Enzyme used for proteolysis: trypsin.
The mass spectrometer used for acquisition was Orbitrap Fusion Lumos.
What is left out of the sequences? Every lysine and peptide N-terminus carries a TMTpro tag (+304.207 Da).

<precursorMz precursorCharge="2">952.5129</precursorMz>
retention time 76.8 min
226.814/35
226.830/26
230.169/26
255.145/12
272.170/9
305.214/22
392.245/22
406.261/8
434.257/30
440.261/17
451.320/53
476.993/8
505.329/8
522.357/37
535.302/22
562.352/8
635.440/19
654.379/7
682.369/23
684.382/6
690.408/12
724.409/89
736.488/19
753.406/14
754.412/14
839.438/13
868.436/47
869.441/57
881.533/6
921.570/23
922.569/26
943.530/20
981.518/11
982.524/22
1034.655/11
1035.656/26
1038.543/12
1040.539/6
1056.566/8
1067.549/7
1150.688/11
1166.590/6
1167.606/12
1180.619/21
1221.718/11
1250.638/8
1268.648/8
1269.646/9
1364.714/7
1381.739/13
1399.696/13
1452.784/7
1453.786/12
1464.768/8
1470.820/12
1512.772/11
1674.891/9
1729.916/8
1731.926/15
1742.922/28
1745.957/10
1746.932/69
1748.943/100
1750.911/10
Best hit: SLGQFN[Deamidated]LDGINPAPR
P(correct): 90%
PTMs: deamidation on N6
Formula: C78[13C]7H135N21[15N]2O26
Error: -0.6 ppm
Explained intensity: 22%
Cleavages seen: 10 of 14
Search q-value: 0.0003
Precursor neutral mass: 1903.011 Da
Order not fixed by the main ion series: N6-L7, G9-N11, P12-A13
Peak labels: [(272.17, "y2+ +PR"), (440.26, "y4+ +PA"), (724.41, "y7+ +GIN"), (839.44, "y8+ +D"), (1067.55, "y10+ +N[Deamidated]L"), (1399.70, "y13+ +GQF"), (1512.77, "y14+ +L"), (392.25, "b1+ +S"), (505.33, "b2+ +L"), (562.35, "b3+ +G"), (690.41, "b4+ +Q"), (1180.62, "b8+"), (1464.77, "b11+ +GIN"), (1729.92, "b14+ +PAP"), (255.15, "y2-NH3+"), (305.21, "tag ion")]